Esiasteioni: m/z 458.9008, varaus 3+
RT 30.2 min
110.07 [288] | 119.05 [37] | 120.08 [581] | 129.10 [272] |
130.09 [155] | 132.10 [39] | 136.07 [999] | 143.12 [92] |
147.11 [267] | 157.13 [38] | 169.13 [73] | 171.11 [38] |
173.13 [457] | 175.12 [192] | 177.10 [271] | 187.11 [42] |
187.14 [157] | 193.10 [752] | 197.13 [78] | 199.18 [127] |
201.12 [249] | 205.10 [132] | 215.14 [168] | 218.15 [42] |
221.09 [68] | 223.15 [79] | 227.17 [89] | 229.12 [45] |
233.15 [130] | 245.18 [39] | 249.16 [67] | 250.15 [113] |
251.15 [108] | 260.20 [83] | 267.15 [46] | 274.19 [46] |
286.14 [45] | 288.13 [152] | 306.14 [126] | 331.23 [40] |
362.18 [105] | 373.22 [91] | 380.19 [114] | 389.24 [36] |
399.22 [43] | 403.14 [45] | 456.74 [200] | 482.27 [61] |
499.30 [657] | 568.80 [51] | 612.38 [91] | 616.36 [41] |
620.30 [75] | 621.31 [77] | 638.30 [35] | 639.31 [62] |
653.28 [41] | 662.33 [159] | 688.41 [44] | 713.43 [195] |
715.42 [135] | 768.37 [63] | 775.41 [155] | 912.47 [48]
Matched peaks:
y1	147.11
y2	260.20
y3	331.23
y6	662.33
y7	775.41
y8	912.47
y8 2+	456.74
b2	221.09
y1-H2O	129.10
y1-NH3	130.09
y10-H2O 2+	568.80
a2	193.10
internal-EIH-H2O	362.18
internal-EIH	380.19
internal-SDEA	403.14
Imm-H	110.07
Imm-Y	136.07
Candidates, best first:
1) GYEIHISDEALK: 0.99
Elemental formula: C61H95N15O21
Backbone bonds with an ion: 7 of 11
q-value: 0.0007
Precursor neutral mass: 1373.681 Da
Residues whose order the peaks leave open: G1-Y2, E3-I4, S7-E9

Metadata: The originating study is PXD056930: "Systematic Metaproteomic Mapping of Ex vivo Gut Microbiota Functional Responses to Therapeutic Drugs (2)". Experimental condition: organism: human gut metagenome; material: feces (ex vivo cultured gut microbiota). Proteins were digested with trypsin. The mass spectrometer used was Orbitrap Exploris 480, with HCD as the fragmentation method.